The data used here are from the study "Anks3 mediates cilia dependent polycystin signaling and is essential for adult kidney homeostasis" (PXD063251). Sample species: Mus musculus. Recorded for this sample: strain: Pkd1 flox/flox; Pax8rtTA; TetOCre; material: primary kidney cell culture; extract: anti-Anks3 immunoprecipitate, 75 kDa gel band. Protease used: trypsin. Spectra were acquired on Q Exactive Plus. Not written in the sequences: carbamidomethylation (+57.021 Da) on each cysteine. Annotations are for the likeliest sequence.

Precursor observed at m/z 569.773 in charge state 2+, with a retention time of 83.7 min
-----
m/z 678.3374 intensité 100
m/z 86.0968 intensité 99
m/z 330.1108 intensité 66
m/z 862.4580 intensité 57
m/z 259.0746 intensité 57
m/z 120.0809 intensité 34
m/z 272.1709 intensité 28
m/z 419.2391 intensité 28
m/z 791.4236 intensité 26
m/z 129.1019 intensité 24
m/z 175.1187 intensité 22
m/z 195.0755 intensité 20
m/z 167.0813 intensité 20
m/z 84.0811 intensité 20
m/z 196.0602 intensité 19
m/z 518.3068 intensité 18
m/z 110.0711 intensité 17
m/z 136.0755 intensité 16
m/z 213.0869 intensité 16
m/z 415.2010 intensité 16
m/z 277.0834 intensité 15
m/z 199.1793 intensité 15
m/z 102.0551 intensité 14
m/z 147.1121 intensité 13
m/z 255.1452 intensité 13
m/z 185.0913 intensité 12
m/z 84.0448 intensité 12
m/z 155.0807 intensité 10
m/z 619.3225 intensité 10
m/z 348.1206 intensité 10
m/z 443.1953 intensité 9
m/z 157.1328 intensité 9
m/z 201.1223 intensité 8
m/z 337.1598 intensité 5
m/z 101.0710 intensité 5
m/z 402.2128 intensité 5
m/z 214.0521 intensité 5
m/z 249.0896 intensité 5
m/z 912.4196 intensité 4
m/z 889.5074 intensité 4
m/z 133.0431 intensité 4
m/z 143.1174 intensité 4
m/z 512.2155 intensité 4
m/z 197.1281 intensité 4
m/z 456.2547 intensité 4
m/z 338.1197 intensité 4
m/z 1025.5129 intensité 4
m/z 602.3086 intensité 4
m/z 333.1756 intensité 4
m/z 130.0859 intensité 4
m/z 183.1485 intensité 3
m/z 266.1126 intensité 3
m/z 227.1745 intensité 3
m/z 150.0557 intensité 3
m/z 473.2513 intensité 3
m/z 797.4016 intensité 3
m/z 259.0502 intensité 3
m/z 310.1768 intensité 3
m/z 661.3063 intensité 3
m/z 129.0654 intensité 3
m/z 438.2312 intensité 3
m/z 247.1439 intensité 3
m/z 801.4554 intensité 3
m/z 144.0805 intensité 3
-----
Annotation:
175.1187  y1 +R
272.1709  y2 +P
419.2391  y3 +F
518.3068  y4 +V
678.3374  y5 +C
791.4236  y6 +I
862.4580  y7 +A
277.0834  b2 +EM(ox)
348.1206  b3 +A
255.1452  y2-NH3
402.2128  y3-NH3
661.3063  y5-NH3
213.0869  b2-CH4SO
259.0746  b2-H2O
330.1108  b3-H2O
443.1953  b4-H2O
102.0551  a1
249.0896  a2
247.1439  int VF
84.0448  imm E-H2O
86.0968  imm L/I
120.0809  imm F
133.0431  imm C(cam)
Sequence: EM(ox)AICVFPR
Posterior probability: 0.99
Calculated mass: 1137.5311 Da | Intensity explained: 67% | Source protein: Poly(A)-specific ribonuclease PARN (Parn, Q8VDG3)